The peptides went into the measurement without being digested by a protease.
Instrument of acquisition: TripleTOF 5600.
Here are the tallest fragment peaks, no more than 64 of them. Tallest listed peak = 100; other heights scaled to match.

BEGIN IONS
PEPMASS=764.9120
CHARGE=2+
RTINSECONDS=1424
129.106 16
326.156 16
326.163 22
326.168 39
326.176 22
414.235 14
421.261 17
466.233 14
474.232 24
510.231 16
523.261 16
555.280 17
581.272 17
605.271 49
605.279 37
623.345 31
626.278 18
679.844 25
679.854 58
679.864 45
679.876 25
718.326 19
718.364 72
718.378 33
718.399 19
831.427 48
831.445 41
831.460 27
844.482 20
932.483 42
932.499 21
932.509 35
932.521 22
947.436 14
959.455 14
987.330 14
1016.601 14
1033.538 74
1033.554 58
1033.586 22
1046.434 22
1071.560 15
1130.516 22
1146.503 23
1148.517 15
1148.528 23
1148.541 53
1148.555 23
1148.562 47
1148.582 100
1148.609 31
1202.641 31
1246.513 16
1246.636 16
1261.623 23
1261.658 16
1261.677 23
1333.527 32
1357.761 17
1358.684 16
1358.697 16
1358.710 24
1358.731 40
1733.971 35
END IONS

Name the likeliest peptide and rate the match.
AVPIDTTIIMNGRQ, high, 99%

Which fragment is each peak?
605.279 y5
718.364 y6
831.445 y7
932.499 y8
1033.538 y9
1148.582 y10
1261.658 y11
1358.710 y12
679.854 y12^2
326.168 int(PID)

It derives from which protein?
Disintegrin and metalloproteinase domain-containing protein 19 (ADAM19, Q9H013), residues 589 to 602.

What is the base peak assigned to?
m/z 1148.582: y10, the last 10 residues (DTTIIMNGRQ), charge 1+.